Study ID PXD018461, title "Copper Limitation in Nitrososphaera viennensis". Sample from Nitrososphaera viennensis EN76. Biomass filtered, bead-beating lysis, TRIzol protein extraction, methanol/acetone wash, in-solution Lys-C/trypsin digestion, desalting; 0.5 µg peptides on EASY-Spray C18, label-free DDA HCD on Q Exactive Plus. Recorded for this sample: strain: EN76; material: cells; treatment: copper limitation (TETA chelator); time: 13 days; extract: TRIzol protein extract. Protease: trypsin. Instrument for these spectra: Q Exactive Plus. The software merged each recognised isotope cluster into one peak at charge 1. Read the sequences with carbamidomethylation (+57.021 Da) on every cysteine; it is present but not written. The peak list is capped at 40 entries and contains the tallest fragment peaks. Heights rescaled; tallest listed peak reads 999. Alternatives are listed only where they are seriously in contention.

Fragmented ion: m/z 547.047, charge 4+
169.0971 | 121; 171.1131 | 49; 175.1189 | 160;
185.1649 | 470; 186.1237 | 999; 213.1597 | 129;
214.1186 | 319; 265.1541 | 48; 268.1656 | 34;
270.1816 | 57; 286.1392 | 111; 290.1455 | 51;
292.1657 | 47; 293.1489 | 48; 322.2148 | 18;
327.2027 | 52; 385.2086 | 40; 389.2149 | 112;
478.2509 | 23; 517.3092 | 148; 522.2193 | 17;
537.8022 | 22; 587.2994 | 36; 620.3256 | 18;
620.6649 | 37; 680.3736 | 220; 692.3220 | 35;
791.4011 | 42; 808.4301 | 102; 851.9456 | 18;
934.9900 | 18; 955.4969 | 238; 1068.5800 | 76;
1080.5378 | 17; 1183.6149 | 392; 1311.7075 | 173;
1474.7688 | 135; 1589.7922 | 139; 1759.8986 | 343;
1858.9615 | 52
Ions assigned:
  175.1189 y1
  290.1455 y2
  389.2149 y3
  517.3092 y4
  680.3736 y5
  808.4301 y6
  955.4969 y7
  478.2509 y7++
  1068.5800 y8
  1183.6149 y9
  1311.7075 y10
  1474.7688 y11
  1589.7922 y12
  851.9456 y13++
  1759.8986 y14
  587.2994 y14+++
  1858.9615 y15
  620.3256 y15+++
  214.1186 b2
  327.2027 b3
  791.4011 y6-NH3
  186.1237 a2
  171.1131 internal-GL
  185.1649 internal-VI-CO
  213.1597 internal-VI
  270.1816 internal-IVG
  286.1392 internal-GLD
  292.1657 internal-YK
  385.2086 internal-VGLD
  522.2193 internal-DYKD
  620.6649 y15+++ isotope
Match: NVIVGLDYKDIFQYKVDR (99%)
Formula: C101H157N25O29 | Share of listed intensity explained: 93% | Organism: Nitrososphaera viennensis | Measured neutral mass: 2184.159 Da | Order not fixed by the main ion series: N1-V2